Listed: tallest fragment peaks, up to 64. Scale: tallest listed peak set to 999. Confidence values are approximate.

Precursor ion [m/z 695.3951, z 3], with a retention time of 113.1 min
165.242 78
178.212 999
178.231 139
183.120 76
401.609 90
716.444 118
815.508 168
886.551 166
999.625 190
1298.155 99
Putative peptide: ETSGNLEQLLLAVVK[GG]SIR
Assignment confidence: tentative
Precursor neutral mass: 2083.163 Da
Interpreted peaks:
165.242 78 unknown
178.212 999 unknown
178.231 139 unknown
183.120 76 unknown
401.609 90 unknown
716.444 118 y5
815.508 168 y6
886.551 166 y7
999.625 190 y8
1298.155 99 unknown

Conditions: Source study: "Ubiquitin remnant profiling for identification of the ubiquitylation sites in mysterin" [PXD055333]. Origin (species): Homo sapiens. Recorded for this sample: strain: HEK293T; material: cells; genotype: mysterin wild type overexpression; extract: K-ε-GG ubiquitin remnant peptide enrichment. Digest: trypsin. Instrument = Orbitrap Fusion Lumos; fragmentation = HCD.